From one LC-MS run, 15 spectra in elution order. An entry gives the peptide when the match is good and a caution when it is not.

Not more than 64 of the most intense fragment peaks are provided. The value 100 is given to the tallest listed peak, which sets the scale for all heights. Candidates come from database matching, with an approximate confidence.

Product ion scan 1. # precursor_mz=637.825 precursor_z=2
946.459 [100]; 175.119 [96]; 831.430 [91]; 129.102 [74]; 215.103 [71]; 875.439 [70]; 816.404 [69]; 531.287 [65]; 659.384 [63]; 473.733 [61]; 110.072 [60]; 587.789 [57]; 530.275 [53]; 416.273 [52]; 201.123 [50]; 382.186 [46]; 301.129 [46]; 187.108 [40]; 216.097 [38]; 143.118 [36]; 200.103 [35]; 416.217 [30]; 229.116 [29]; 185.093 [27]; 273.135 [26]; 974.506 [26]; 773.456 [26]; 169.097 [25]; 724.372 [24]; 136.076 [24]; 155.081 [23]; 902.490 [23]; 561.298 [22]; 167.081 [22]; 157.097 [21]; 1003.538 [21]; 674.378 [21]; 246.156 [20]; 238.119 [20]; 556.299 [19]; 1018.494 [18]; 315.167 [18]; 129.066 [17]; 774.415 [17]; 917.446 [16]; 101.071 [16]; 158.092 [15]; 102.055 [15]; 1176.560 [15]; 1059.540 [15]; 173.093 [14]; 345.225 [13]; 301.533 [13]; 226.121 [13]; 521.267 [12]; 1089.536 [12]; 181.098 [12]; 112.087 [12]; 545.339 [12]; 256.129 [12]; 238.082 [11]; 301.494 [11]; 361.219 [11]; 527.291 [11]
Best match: VDLDGDKDAVAR with an M+1 precursor
Confidence in the match: confident, 99%
Competing matches: none
Fragment assignments:
- y9, 946.459
- y1, 175.119
- y8, 831.430
- b2, 215.103
- y5, 531.287
- y6, 659.384
- y9(2+), 473.733
- y11(2+), 587.789
- y10(2+), 530.275
- a2, 187.108
- y8(2+), 416.217
- y2, 246.156
- int(KDA), 315.167
- y7, 774.415
- y1-NH3, 158.092
- y10, 1059.540
- y3, 345.225
- y10-H2O(2+), 521.267
- immonium R-NH3, 112.087

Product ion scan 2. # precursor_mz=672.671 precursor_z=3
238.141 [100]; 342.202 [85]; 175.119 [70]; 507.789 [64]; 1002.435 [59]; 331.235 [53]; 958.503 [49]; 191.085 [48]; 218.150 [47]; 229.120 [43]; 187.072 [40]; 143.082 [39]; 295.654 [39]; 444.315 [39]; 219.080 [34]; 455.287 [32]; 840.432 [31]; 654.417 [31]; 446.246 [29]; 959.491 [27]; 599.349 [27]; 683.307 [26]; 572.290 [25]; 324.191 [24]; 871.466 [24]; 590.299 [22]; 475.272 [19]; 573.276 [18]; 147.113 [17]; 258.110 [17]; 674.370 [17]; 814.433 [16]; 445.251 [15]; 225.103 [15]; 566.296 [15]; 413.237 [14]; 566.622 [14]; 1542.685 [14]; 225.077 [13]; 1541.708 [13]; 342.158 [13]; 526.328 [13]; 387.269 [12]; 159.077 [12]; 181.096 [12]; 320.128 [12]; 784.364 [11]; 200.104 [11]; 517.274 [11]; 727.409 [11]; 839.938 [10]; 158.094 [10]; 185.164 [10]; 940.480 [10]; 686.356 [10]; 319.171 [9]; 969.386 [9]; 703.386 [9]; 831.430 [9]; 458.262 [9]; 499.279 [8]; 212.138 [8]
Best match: SMTPGERQDPTIIN(deam)GSRR
Confidence in the match: fairly confident, 90%
Competing matches: none
Fragment assignments:
- y4(2+), 238.141
- int(IIN(deam)), 342.202
- y1, 175.119
- y9(2+), 507.789
- b9, 1002.435
- a2, 191.085
- y5(2+), 295.654
- b2, 219.080
- y15-NH3(2+), 840.432
- int(PGERQD), 683.307
- y5-H2O, 572.290
- y5, 590.299
- y4, 475.272
- y5-NH3, 573.276
- y15(3+), 566.296
- b3, 320.128
- y15-H2O(2+), 839.938
- y1-NH3, 158.094
- y6-NH3, 686.356
- y6, 703.386
- y9-NH3(2+), 499.279

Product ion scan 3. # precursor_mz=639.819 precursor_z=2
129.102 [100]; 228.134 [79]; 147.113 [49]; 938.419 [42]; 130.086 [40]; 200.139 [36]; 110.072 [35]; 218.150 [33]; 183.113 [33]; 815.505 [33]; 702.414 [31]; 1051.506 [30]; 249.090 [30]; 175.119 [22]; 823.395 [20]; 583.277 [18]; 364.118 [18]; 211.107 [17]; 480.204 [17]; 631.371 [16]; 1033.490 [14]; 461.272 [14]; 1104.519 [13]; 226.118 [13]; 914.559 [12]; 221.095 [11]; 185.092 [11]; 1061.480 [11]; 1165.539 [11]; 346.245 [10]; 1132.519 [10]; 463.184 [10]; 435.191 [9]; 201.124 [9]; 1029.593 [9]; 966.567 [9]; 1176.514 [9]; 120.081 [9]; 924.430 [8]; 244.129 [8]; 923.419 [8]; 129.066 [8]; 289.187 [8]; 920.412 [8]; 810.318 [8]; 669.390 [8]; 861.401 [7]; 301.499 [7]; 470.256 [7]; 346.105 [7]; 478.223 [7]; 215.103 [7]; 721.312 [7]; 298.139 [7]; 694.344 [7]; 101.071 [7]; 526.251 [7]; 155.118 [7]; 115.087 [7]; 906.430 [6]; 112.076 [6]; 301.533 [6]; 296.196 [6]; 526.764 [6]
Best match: LNIDENPATAAK and a sodium ion in place of a proton (+21.982 Da), position not fixed by the fragments
Confidence in the match: fairly confident, 90%
Competing matches: none
Fragment assignments:
- y1-H2O, 129.102
- b2, 228.134
- y1, 147.113
- y9, 938.419
- y1-NH3, 130.086
- a2, 200.139
- y2, 218.150
- y10, 1051.506
- y8, 823.395
- y11(2+), 583.277
- b2-NH3, 211.107
- y10-H2O, 1033.490
- y5, 461.272
- int(ATA-H2O), 226.118
- b10, 1061.480
- y11, 1165.539
- b11, 1132.519
- y2-NH3, 201.124
- int(ATA), 244.129
- y3, 289.187
- y9-H2O, 920.412
- b6, 721.312
- y10(2+), 526.251

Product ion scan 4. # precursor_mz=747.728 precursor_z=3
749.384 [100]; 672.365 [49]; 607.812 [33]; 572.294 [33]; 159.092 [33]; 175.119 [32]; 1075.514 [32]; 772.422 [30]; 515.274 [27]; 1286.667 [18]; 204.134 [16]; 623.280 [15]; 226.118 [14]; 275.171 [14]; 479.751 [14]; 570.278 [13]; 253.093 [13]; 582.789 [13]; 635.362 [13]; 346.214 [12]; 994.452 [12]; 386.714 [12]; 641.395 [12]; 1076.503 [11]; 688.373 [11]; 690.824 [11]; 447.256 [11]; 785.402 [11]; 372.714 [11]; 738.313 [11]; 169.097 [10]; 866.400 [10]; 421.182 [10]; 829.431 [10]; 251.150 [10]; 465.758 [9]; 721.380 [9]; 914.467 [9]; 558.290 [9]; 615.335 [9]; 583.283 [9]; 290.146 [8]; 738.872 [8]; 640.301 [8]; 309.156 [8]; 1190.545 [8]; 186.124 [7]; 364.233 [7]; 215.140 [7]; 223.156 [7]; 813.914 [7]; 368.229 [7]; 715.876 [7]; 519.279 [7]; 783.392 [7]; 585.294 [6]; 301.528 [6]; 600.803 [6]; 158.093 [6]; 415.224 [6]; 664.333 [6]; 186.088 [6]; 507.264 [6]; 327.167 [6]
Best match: unidentified

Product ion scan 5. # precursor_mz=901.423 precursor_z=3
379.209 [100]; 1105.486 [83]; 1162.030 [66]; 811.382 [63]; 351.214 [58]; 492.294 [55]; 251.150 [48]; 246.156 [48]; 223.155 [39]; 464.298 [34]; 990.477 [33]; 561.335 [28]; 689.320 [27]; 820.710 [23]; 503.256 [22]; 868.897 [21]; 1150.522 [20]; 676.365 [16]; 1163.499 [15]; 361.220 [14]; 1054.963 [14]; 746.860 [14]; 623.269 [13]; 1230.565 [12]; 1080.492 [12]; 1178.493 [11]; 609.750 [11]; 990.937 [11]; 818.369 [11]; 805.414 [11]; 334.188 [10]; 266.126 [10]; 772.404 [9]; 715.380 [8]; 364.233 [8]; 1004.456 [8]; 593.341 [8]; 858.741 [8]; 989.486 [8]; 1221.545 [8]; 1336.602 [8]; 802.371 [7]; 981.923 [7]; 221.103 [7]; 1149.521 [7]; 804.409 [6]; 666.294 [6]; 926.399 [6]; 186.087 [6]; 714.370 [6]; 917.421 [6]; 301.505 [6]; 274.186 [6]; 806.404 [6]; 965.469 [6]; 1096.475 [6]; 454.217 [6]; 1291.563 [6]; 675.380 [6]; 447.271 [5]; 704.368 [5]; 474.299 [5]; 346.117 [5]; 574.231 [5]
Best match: GALHITEQDDERGGAFSVEGEGAEAR with an M+1 precursor
Confidence in the match: confident, 99%
Competing matches: none
Fragment assignments:
- b4, 379.209
- y21(2+), 1105.486
- y22(2+), 1162.030
- y16(2+), 811.382
- a4, 351.214
- b5, 492.294
- int(LH), 251.150
- y2, 246.156
- int(LH-CO), 223.155
- a5, 464.298
- y7, 689.320
- y23(3+), 820.710
- y5, 503.256
- y17(2+), 868.897
- y20(2+), 1054.963
- y15(2+), 746.860
- y23(2+), 1230.565
- b10, 1080.492
- y8, 818.369
- int(LHI), 364.233
- y10, 1004.456
- b6, 593.341
- y23-H2O(2+), 1221.545
- y14, 1336.602
- y16-H2O(2+), 802.371
- y19-NH3(2+), 981.923
- y18(2+), 926.399
- int(GGA), 186.087
- y9, 917.421
- b9, 965.469
- y21-H2O(2+), 1096.475
- b7-H2O, 704.368

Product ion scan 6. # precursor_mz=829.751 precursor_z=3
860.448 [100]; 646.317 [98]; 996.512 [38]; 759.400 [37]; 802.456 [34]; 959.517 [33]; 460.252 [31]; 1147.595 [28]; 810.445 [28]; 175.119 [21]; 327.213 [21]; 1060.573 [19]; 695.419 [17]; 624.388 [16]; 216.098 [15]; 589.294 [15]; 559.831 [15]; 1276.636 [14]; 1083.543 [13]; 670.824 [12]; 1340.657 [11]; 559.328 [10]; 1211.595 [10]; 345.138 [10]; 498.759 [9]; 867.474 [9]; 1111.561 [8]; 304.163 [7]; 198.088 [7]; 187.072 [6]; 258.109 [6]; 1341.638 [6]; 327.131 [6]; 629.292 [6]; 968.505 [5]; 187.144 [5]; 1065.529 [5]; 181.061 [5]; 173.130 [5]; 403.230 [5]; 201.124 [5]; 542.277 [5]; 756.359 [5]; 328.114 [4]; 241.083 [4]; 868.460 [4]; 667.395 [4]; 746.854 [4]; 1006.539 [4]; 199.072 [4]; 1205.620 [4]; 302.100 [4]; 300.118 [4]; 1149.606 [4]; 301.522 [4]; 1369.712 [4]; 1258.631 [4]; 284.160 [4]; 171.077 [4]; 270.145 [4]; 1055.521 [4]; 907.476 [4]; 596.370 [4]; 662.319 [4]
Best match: unknown

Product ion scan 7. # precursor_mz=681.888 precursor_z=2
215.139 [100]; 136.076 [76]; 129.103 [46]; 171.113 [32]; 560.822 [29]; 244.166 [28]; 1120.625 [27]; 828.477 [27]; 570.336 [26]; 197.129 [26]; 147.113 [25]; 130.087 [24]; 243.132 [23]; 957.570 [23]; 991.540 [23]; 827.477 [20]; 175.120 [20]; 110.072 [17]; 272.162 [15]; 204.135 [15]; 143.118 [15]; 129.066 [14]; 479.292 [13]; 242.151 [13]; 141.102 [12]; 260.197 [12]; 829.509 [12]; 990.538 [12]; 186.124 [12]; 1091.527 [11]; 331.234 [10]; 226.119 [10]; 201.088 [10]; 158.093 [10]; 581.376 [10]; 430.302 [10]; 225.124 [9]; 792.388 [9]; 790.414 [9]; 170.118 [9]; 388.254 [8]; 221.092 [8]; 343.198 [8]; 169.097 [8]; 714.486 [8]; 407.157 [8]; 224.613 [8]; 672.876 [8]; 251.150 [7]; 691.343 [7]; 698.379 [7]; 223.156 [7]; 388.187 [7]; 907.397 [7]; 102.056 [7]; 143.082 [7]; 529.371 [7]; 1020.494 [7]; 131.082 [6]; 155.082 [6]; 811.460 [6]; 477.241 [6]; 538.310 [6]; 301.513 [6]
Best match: EIYGADK(cam)VVALK
Confidence in the match: leaning, 75%
Competing matches: something else (doubtful, 25%)
Fragment assignments:
- a2, 215.139
- immonium Y, 136.076
- y1-H2O, 129.103
- int(VA), 171.113
- y10(2+), 560.822
- y10, 1120.625
- y1, 147.113
- y1-NH3, 130.087
- b2, 243.132
- y9, 957.570
- int(VA-CO), 143.118
- int(GA), 129.066
- y9(2+), 479.292
- y2, 260.197
- y7, 829.509
- y3, 331.234
- y4, 430.302
- b2-H2O, 225.124
- int(YG), 221.092
- y6, 714.486
- int(YGAD), 407.157
- p-H2O(2+), 672.876
- b3-H2O, 388.187
- a1, 102.056
- y5, 529.371

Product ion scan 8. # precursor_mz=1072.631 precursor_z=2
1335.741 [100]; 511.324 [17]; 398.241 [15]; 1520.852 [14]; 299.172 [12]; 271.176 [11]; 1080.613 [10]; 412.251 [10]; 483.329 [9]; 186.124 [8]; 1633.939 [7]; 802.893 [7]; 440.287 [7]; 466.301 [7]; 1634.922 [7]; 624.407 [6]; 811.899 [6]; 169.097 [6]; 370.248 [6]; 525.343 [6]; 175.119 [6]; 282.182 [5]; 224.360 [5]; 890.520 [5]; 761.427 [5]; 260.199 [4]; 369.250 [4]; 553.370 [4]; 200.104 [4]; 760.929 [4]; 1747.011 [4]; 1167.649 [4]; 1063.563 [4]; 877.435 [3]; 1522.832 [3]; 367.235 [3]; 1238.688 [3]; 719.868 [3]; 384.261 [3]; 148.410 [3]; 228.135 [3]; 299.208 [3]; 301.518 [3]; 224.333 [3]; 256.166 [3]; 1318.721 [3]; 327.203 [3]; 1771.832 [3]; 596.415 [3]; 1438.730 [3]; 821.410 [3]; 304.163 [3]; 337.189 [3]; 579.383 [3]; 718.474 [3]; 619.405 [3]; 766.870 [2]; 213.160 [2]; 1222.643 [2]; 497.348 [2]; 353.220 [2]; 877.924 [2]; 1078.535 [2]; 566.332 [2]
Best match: AAGVVLLK(cam)PASPGTGVIAGGPVR
Confidence in the match: tentative, 40%
Competing matches: something else (tentative, 60%)
Fragment assignments:
- y15, 1335.741
- b6, 511.324
- b5, 398.241
- y16, 1520.852
- b4, 299.172
- a4, 271.176
- y12, 1080.613
- a6, 483.329
- y17, 1633.939
- b7, 624.407
- int(PA), 169.097
- a5, 370.248
- y1, 175.119
- y16(2+) iso1, 761.427
- int(GVVL), 369.250
- b3, 200.104
- y16(2+), 760.929
- y18, 1747.011
- y13, 1167.649
- y14, 1238.688
- int(AGV), 228.135
- int(LK(cam)), 299.208
- int(GVV), 256.166
- y15-NH3, 1318.721
- int(AGVV), 327.203
- a7, 596.415
- int(VL), 213.160

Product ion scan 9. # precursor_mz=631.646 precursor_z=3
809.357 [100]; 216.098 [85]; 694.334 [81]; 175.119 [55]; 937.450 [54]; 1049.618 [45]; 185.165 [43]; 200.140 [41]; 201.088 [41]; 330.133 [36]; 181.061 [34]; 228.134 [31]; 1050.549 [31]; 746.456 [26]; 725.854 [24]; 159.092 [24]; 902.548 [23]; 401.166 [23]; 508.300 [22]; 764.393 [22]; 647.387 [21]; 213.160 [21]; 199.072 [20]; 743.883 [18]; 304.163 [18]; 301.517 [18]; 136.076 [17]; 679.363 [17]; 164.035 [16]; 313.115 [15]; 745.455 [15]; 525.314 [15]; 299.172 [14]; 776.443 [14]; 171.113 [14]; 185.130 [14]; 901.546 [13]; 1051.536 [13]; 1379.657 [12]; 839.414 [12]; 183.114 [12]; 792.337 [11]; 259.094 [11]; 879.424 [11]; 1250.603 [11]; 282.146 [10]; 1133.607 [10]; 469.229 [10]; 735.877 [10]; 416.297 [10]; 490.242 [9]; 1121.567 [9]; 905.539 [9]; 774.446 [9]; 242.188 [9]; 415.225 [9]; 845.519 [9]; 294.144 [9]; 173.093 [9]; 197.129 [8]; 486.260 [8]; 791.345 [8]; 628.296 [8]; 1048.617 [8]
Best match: SQNLAEEAIKN(deam)GFWER
Confidence in the match: confident, 99%
Competing matches: none
Fragment assignments:
- y6, 809.357
- b2, 216.098
- y5, 694.334
- y1, 175.119
- y7, 937.450
- int(NL-CO), 200.140
- int(AE), 201.088
- int(NL), 228.134
- y8, 1050.549
- y12(2+), 725.854
- immonium W, 159.092
- int(AEEA), 401.166
- b2-NH3, 199.072
- y2, 304.163
- b3-NH3, 313.115
- int(NLA), 299.172
- int(LA), 185.130
- y11, 1379.657
- y14(2+), 839.414
- y6-NH3, 792.337
- int(EE), 259.094
- y10, 1250.603
- y7(2+), 469.229
- y3, 490.242
- y9, 1121.567
- int(IK), 242.188
- int(AE-CO), 173.093
- y6-H2O, 791.345

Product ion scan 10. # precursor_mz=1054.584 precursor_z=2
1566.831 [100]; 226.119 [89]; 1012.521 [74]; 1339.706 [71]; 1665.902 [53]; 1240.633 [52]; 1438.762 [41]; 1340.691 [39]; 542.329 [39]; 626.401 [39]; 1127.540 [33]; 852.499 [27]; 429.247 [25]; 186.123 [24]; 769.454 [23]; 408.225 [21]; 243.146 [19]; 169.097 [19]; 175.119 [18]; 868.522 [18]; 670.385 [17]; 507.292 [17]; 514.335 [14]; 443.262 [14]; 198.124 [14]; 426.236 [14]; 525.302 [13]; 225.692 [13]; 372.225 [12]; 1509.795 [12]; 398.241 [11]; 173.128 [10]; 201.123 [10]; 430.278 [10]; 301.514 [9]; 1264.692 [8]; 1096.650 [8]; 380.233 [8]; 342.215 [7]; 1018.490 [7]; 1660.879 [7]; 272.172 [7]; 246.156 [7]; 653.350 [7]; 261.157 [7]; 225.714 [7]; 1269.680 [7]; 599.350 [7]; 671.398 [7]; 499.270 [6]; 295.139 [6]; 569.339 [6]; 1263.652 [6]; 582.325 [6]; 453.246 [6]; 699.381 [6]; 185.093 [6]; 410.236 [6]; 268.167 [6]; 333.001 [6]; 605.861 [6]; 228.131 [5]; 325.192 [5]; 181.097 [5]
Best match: SIGK(cam)VGAVVLDC(cam)PEPVALAR
Confidence in the match: tentative, 50%
Competing matches: (cam)-SIGKVGAVVLDC(cam)PEPVALAR (doubtful, 20%); something else (doubtful, 30%)
Positional isomers that this scan does not fully resolve.
Fragment assignments, taking the likeliest candidate:
- y15, 1566.831
- y9, 1012.521
- y12, 1339.706
- y16, 1665.902
- y11, 1240.633
- y13, 1438.762
- b5, 542.329
- y6, 626.401
- y10, 1127.540
- y8, 852.499
- b8, 769.454
- int(GK(cam)), 243.146
- y1, 175.119
- b9, 868.522
- b7, 670.385
- a5, 514.335
- b4, 443.262
- b4-NH3, 426.236
- b5-NH3, 525.302
- y14, 1509.795
- a2, 173.128
- b2, 201.123
- y4, 430.278
- b11, 1096.650
- y3-NH3, 342.215
- b16-H2O, 1660.879
- y2, 246.156
- b7-NH3, 653.350
- b6, 599.350
- b6-NH3, 582.325
- int(PVA), 268.167

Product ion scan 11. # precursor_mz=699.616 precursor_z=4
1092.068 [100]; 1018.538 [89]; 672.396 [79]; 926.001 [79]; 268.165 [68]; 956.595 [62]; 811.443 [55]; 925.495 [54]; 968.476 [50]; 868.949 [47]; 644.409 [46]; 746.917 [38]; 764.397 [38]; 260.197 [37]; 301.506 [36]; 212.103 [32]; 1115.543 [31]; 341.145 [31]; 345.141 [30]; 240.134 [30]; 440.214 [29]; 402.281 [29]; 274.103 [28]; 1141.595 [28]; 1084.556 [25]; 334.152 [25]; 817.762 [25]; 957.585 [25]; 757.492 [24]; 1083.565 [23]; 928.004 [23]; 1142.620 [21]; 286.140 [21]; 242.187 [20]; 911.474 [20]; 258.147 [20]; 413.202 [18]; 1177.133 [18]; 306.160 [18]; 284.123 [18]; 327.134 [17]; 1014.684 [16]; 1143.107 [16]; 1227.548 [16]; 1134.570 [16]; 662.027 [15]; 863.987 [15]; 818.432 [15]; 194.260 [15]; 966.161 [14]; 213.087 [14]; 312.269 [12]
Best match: ATGDPAVFWLDEGRAHDAQLIEKVR with an M+1 precursor
Confidence in the match: confident, 99%
Competing matches: none
Fragment assignments:
- y18(2+), 1092.068
- y17(2+), 1018.538
- y16(2+) iso1, 926.001
- int(PAV), 268.165
- y8, 956.595
- y14(2+), 811.443
- y16(2+), 925.495
- y15(2+), 868.949
- y5, 644.409
- y13(2+), 746.917
- b3-H2O, 212.103
- int(GDPA), 341.145
- b4, 345.141
- y3, 402.281
- int(TGD), 274.103
- y19(2+), 1141.595
- int(FW), 334.152
- y6, 757.492
- y18-NH3(2+), 1083.565
- y20(2+), 1177.133
- int(FW-CO), 306.160
- int(DPA), 284.123
- b4-H2O, 327.134
- int(DP), 213.087

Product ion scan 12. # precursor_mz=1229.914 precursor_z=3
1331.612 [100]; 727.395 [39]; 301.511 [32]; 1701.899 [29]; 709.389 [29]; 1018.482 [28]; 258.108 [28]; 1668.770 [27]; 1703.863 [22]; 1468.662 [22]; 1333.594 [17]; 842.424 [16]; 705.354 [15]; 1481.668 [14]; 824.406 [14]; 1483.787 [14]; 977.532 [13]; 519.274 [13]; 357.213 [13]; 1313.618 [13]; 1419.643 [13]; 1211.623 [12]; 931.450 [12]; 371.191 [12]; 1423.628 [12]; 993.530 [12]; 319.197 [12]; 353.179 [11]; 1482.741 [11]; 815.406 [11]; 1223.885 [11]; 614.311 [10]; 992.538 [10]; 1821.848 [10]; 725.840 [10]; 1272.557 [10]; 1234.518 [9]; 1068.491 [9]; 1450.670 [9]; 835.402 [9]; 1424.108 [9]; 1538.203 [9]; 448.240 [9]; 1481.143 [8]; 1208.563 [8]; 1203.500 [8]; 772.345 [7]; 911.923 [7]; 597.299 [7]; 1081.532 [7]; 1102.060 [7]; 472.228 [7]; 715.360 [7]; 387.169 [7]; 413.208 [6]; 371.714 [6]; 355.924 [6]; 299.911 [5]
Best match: EQIDKLN(deam)GEEDFSTVDVVSLHPTDSPEWAETAK
Confidence in the match: confident, 99%
Competing matches: none
Fragment assignments:
- y12, 1331.612
- b6, 727.395
- b6-H2O, 709.389
- y9, 1018.482
- b2, 258.108
- y15, 1668.770
- y13, 1468.662
- b7, 842.424
- y6, 705.354
- b7-H2O, 824.406
- y5, 519.274
- int(IDK), 357.213
- b12, 1419.643
- y8, 931.450
- b3, 371.191
- y26(2+), 1423.628
- y3, 319.197
- y6(2+), 353.179
- p-H2O(3+), 1223.885
- b5, 614.311
- y13-H2O(2+), 725.840
- b11, 1272.557
- y13-H2O, 1450.670
- y4, 448.240
- y27(2+), 1481.143
- y22(2+), 1208.563
- b7-NH3(2+), 413.208

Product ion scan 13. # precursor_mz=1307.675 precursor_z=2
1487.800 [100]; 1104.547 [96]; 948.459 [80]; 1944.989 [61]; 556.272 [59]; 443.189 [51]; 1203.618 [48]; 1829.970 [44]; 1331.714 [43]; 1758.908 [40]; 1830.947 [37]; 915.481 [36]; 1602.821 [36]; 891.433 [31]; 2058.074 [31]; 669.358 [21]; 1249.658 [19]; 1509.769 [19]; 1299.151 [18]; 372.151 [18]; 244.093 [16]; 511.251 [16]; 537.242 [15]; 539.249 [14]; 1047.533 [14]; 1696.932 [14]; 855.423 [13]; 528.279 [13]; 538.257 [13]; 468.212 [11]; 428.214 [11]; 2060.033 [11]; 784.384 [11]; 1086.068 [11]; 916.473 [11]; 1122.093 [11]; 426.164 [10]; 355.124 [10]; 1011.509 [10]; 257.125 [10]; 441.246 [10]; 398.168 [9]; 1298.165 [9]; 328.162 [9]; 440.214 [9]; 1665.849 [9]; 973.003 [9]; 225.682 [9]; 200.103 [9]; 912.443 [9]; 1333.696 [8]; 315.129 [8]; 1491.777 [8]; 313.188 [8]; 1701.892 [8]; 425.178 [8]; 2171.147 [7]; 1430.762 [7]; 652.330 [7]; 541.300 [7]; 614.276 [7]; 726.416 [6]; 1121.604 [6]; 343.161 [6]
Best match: DGAQALIDAGVDGVKVGVGPGSIC(cam)TTR with an M+1 precursor
Confidence in the match: confident, 99%
Competing matches: none
Fragment assignments:
- y15, 1487.800
- y11, 1104.547
- y9, 948.459
- y20, 1944.989
- b6, 556.272
- b5, 443.189
- y12, 1203.618
- y19, 1829.970
- y13, 1331.714
- y18, 1758.908
- y19(2+), 915.481
- y16, 1602.821
- y8, 891.433
- y21, 2058.074
- b7, 669.358
- y26(2+), 1249.658
- b16, 1509.769
- b4, 372.151
- b3, 244.093
- y4, 537.242
- b6-NH3, 539.249
- y10, 1047.533
- b9, 855.423
- a6, 528.279
- b6-H2O, 538.257
- b8, 784.384
- y22(2+), 1086.068
- b5-NH3, 426.164
- b4-NH3, 355.124
- b11, 1011.509
- int(GAQ), 257.125
- p-H2O(2+), 1298.165
- int(GAQA), 328.162
- y20(2+), 973.003
- int(AQ), 200.103
- b10, 912.443
- b16-H2O, 1491.777
- int(QAL), 313.188
- y17, 1701.892
- b5-H2O, 425.178
- y22, 2171.147
- y14, 1430.762
- b7-NH3, 652.330
- y23(2+), 1121.604
- int(DAGV), 343.161

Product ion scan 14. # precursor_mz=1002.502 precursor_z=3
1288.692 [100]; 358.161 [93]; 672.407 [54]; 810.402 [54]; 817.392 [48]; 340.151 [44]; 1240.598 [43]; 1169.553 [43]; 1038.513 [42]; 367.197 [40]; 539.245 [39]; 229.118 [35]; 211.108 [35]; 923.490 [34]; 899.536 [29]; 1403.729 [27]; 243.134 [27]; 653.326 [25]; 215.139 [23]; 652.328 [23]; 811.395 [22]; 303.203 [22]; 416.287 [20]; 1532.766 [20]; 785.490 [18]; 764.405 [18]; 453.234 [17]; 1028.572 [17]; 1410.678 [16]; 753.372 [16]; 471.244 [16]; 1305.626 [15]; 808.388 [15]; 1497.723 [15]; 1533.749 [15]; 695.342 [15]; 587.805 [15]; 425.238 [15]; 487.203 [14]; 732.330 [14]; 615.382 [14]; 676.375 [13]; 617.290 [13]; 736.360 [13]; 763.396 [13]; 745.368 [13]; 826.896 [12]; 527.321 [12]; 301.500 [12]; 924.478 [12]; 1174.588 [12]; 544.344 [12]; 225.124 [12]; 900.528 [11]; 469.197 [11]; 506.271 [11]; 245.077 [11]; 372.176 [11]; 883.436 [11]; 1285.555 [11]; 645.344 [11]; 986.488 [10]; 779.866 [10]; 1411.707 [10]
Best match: AVLGPTHPHTYMTTSGLAMDLGTLGDYGK with an M+1 precursor
Confidence in the match: fairly confident, 90%
Competing matches: none
Fragment assignments:
- y8, 810.402
- b16-H2O(2+), 817.392
- y12, 1240.598
- y11, 1169.553
- y10, 1038.513
- y3, 367.197
- y5, 539.245
- y9, 923.490
- b12(2+), 653.326
- y6, 652.328
- y9-H2O(2+), 453.234
- y14, 1410.678
- y7, 753.372
- b12, 1305.626
- y15, 1497.723
- b11(2+), 587.805
- b7, 676.375
- y7-NH3, 736.360
- b14-H2O(2+), 745.368
- b11, 1174.588
- b10(2+), 506.271
- int(HPH), 372.176

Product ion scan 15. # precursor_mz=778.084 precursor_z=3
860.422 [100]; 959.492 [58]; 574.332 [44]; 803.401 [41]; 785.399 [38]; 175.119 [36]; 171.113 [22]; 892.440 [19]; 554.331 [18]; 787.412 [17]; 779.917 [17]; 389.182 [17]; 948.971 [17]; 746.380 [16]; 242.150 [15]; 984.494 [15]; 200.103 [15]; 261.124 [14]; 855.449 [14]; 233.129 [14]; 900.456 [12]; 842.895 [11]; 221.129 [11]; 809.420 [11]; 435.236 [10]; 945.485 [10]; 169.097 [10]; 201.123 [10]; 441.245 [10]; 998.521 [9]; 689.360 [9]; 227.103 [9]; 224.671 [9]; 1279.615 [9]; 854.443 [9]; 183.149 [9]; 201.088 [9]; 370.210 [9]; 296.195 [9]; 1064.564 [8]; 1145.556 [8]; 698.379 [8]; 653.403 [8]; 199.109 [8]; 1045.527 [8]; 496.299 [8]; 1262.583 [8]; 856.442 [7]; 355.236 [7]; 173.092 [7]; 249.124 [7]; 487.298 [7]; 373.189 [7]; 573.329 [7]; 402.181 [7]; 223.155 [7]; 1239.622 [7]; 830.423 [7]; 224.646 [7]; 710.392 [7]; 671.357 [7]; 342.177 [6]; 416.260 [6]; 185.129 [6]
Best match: AVAQALVDSPAFTVVGGGDSAAAVR with an M+3 precursor
Confidence in the match: confident, 99%
Competing matches: none
Fragment assignments:
- y10, 860.422
- y11, 959.492
- y6, 574.332
- y9, 803.401
- y9-H2O, 785.399
- y1, 175.119
- b2, 171.113
- b6, 554.331
- y8, 746.380
- b3, 242.150
- int(AQ), 200.103
- int(FT-CO), 221.129
- int(PA), 169.097
- int(TV), 201.123
- b5, 441.245
- y7, 689.360
- b4, 370.210
- b7, 653.403
- int(FT), 249.124
- y5, 487.298
- y4, 416.260
- int(AL), 185.129

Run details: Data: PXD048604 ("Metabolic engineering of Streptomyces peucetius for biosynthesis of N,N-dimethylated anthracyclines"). Taxon: Streptomyces peucetius subsp. caesius. The digest was prepared with trypsin. Instrument used: Q Exactive HF. Fragmentation used: HCD.